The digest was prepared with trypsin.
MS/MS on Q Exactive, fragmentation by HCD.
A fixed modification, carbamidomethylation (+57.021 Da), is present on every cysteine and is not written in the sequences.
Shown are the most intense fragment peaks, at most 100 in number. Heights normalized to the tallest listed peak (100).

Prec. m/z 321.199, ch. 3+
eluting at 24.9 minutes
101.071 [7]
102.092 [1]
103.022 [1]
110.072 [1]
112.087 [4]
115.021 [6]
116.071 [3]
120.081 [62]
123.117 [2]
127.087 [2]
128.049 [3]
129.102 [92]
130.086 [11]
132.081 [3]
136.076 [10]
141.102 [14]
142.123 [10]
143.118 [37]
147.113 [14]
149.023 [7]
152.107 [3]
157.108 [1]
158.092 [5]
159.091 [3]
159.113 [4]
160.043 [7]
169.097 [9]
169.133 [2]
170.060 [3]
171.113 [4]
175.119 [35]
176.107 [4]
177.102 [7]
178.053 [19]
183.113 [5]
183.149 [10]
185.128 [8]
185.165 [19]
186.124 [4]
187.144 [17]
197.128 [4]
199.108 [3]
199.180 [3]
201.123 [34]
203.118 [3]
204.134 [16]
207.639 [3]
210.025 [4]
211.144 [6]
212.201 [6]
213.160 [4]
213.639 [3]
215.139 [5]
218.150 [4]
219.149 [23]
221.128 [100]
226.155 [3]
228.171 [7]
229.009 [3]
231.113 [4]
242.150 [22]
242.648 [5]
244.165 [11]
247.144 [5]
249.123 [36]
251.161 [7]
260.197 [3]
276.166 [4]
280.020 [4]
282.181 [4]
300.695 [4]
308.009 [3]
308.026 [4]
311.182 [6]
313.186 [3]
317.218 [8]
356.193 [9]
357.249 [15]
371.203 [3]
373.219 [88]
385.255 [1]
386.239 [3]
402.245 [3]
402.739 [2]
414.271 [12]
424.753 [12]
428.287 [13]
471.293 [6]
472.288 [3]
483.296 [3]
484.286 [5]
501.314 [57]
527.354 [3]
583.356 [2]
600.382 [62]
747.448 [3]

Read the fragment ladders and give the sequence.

Given a precursor m/z of 321.199 and a charge of 3+, the neutral mass equals 960.575 Da.

y series, C-terminal residue first, counted from water plus a proton (19.018):
y1 175.119: +156.101 = R
y2 276.166: +101.047 = T
y3 373.219: +97.053 = P
y4 501.314: +128.095 = K
y5 600.382: +99.068 = V
y6 747.448: +147.066 = F
Delta mass, final y ion to intact peptide (MH+): 214.13 = a gap, perhaps L/I + T

What the steps support is <214.13>FVKPTR; they leave the rest open.

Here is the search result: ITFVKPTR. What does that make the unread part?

IT accounts for the 214.13 gap (calc. 214.132).
The whole peptide comes to 960.576 Da, against 960.575 measured.

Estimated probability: 0.99
Fragment ions:
* 175.119 = y1
* 276.166 = y2
* 373.219 = y3
* 501.314 = y4
* 251.161 = y4(2+)
* 600.382 = y5
* 300.695 = y5(2+)
* 747.448 = y6
* 424.753 = y7(2+)
* 215.139 = b2
* 157.108 = y1-H2O
* 158.092 = y1-NH3
* 356.193 = y3-NH3
* 484.286 = y4-NH3
* 242.648 = y4-NH3(2+)
* 583.356 = y5-NH3
* 197.128 = b2-H2O
* 187.144 = a2
* 472.288 = internal FVKP
* 112.087 = immonium R-NH3
* 120.081 = immonium F